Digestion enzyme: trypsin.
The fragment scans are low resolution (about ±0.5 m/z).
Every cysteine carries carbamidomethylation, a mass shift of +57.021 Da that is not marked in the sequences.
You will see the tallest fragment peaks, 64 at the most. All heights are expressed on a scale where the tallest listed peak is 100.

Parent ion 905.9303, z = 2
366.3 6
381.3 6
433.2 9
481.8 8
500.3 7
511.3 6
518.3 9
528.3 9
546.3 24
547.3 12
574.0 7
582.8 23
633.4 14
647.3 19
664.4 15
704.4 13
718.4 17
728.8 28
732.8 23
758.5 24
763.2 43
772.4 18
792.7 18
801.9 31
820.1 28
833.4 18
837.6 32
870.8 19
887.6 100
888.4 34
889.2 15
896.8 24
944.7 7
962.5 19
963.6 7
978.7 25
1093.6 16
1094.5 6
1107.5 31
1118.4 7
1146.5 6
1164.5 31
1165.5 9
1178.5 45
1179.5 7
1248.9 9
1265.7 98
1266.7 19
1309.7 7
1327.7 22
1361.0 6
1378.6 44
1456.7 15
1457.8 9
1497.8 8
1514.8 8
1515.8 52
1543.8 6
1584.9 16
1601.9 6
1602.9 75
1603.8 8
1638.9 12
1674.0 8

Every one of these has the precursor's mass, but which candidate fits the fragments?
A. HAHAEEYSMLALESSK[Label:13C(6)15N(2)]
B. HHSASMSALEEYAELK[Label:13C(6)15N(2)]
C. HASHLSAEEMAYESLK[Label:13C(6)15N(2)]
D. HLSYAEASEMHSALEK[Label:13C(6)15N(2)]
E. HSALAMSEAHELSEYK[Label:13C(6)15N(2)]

Answer C: HASHLSAEEMAYESLK[Label:13C(6)15N(2)]. Counting the matched b and y ions gives 8 for A, 7 for B, 30 for C, 3 for D and 8 for E.

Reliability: secure, 99%
Peak annotations:
433.2	b4
518.3	a5
528.3	b5-18
546.3	b5
547.3	b5 iso1
582.8	b11^2
633.4	b6
647.3	y5
664.4	b12^2
704.4	b7
718.4	y6
758.5	y13^2
772.4	b14^2
801.9	y14^2
833.4	b8
837.6	y15^2
896.8	precursor-18^2
944.7	b9-18
962.5	b9
963.6	b9 iso1
978.7	y8
1093.6	b10
1094.5	b10 iso1
1107.5	y9
1146.5	b11-18
1164.5	b11
1165.5	b11 iso1
1178.5	y10
1179.5	y10 iso1
1265.7	y11
1266.7	y11 iso1
1309.7	b12-18
1327.7	b12
1378.6	y12
1456.7	b13
1457.8	b13 iso1
1497.8	y13-18
1515.8	y13
1543.8	b14
1602.9	y14
1603.8	y14 iso1
1638.9	b15-18
1674.0	y15